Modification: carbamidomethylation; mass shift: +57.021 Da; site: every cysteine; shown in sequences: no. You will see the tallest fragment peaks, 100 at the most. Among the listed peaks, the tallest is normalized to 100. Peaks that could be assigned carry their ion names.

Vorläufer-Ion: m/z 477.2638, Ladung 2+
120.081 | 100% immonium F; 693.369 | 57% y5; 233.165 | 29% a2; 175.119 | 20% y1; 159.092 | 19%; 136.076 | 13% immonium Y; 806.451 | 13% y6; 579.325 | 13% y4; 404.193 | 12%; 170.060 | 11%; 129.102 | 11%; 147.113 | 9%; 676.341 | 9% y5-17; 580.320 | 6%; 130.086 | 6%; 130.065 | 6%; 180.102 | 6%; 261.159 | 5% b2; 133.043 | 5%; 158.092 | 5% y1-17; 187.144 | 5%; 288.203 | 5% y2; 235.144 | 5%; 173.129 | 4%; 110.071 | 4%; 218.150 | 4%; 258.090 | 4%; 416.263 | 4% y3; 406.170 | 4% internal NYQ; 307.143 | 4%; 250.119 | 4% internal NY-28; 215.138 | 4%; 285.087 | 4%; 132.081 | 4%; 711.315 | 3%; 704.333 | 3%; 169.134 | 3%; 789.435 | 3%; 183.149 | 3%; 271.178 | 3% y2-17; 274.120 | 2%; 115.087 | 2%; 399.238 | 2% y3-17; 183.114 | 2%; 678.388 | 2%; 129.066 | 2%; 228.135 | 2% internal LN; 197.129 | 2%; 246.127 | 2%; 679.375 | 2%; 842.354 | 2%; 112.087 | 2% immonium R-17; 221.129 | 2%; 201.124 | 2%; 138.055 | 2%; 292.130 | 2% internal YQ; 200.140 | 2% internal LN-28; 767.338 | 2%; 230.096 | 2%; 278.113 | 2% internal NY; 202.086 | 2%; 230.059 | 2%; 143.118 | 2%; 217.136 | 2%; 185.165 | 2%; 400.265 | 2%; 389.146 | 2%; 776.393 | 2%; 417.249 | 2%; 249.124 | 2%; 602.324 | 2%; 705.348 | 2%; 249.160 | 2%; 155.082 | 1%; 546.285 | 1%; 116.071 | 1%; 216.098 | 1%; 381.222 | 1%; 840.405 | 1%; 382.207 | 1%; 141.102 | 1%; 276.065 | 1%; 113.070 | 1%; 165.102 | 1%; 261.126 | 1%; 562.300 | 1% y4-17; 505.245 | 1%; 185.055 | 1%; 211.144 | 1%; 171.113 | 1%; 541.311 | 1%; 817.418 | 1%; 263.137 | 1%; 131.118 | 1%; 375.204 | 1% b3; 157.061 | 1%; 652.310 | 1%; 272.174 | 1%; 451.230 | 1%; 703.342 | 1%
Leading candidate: FLNYQLR
Confidence: 0.99
PTMs: none; Chemical formula: C45H68N12O11; Intensity explained: 56%; Bonds covered: 6 of 6; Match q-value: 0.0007; Stretches of unproven order: none
Apparently also in the isolation window: WDFTPCK (2+), giving 147.11: y1, 307.14: y2, 404.19: y3, 505.25: y4, 652.31: y5, 767.34: y6

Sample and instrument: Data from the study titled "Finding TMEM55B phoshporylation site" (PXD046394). Organism(s): Homo sapiens. The study asks how the lysosomal protein TMEM55B responds to oxidative stress, including its interactors, phosphorylation and ubiquitination. GFP-tagged wild-type TMEM55B was pulled down from U2OS cells treated with or without sodium arsenite, and the bound proteins were identified by mass spectrometry. Sample details: strain: U2OS; material: cells; genotype: TMEM55B wild type-GFP expression (adenovirus); extract: GFP pull-down, gel band, chymotrypsin digest. The peptide ions were fragmented by HCD; the mass spectrometer was Orbitrap Fusion Lumos.